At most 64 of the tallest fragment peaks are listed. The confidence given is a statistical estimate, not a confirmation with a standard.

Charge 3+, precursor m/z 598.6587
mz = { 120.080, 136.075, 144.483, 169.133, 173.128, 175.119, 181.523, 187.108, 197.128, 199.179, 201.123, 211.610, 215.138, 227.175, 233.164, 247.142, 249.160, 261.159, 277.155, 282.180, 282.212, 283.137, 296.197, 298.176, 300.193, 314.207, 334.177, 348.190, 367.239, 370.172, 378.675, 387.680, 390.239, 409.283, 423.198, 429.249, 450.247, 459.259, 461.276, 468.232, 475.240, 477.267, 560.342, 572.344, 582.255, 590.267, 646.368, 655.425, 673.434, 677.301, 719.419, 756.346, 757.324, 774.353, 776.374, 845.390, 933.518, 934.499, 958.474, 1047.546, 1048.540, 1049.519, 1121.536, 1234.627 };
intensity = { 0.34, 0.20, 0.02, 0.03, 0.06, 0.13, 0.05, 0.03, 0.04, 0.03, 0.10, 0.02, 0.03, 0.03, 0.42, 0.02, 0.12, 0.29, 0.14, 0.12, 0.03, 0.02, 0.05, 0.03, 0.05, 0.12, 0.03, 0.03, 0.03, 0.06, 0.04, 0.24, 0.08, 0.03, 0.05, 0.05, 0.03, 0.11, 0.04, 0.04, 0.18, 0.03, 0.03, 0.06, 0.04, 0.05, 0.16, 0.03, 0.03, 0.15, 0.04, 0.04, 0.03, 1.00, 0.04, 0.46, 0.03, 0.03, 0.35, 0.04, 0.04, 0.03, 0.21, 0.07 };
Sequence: LFVSILYLAPSDYHR
Assignment confidence: almost certain, 99%
Other candidates: none
Formula: C86H128N20O22; Share of listed intensity explained: 83%; Bond coverage: 10 of 14; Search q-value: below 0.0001; Protein: phosphatidylserine decarboxylase (TGME49_269920, S8F4I9); Location: 554-568; Order not shown by the fragments: L1-F2, V3-I5, Y13-H14
Identified fragments: 774.35 y6 | 845.39 y7 | 233.16 a2 | 958.47 y8 | 120.08 immonium F | 261.16 b2 | 387.68 y6^2+ | 1121.54 y9 | 136.08 immonium Y | 475.24 y3 | 677.30 y5 | 277.16 int(LY) | 175.12 y1 | 314.21 int(SIL) | 282.18 int(LAP) | 249.16 int(LY-CO) | 201.12 int(SI) | 390.24 int(ILY) | 1234.63 y10 | 173.13 int(SI-CO) | 296.20 int(SIL-H2O) | 423.20 y7^2+ | 300.19 int(VSI) | 429.25 b4-H2O | 590.27 y4 | 756.35 y6-H2O | 461.28 int(LYLA) | 378.68 y6-H2O^2+ | 187.11 int(VS) | 757.32 y6-NH3 | 348.19 int(YLA) | 673.43 b6 | 477.27 int(SILY) | 199.18 int(IL-CO) | 560.34 b5 | 227.18 int(IL) | 334.18 int(FVS) | 247.14 int(FV)

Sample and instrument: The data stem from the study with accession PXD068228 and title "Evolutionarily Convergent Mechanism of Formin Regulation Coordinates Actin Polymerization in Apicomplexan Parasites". organism=Toxoplasma gondii ME49. Sample details: strain: ME49; extract: in-gel tryptic digest. Digestion of the proteins employed trypsin. Acquisition instrument: Orbitrap Eclipse.